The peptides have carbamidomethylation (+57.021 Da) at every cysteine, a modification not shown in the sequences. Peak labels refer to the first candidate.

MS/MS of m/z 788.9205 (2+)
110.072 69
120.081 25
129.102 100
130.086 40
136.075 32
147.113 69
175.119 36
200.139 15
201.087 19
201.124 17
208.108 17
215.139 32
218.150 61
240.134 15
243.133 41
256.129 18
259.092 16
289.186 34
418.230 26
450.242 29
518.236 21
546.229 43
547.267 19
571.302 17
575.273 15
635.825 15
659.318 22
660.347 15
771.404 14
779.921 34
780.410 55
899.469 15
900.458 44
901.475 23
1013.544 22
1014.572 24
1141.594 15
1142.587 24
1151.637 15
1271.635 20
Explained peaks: y_1 +K = 147.113, y_2 +A = 218.150, y_3 +A = 289.186, y_4 +E = 418.230, y_5 +E = 547.267, y_6 +L = 660.347, y_9 +LQL = 1014.572, y_10 +H = 1151.637, y_1-H2O = 129.102, y_1-NH3 = 130.086, y_2-H2O = 200.139, y_2-NH3 = 201.124, b_2-H2O = 208.108, b_5-NH3 = 546.229, b_6-NH3 = 659.318, b_8-H2O = 899.469, b_8-NH3 = 900.458, b_8-H2O++ = 450.242, b_9-NH3 = 1013.544, b_10-H2O = 1141.594, b_10-NH3 = 1142.587, b_10-H2O++ = 571.302, b_11-NH3 = 1271.635, b_11-H2O++ = 635.825, parent-H2O++ = 779.921, parent-NH3++ = 780.410, int(AE) = 201.087, int(LE-CO) = 215.139, int(LE) = 243.133, int(EE) = 259.092, H immonium = 110.072
Best match: QPAEHLQLLEEAAK (99%)
Mods: none
Elemental formula: C69H113N19O23
Calculated monoisotopic mass: 1575.8257 Da
Error: +0.5 ppm
Bond coverage: 8 of 13
Protein: DNA replication licensing factor MCM5 (MCM5, P33992)
Protein positions: 91-104
Organism: Homo sapiens
Measured neutral mass: 1575.826 Da

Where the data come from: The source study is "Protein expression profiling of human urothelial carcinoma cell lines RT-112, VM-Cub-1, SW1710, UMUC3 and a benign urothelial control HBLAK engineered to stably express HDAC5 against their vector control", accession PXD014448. This one is from Homo sapiens. Experimental condition: strain: UM-UC-3; material: cultured cells; genotype: HDAC5 overexpression (lentiviral); health: urothelial carcinoma; medium: DMEM GlutaMAX with 10% fetal calf serum. Digest: trypsin. MS2 spectra: HCD, acquired on Q Exactive.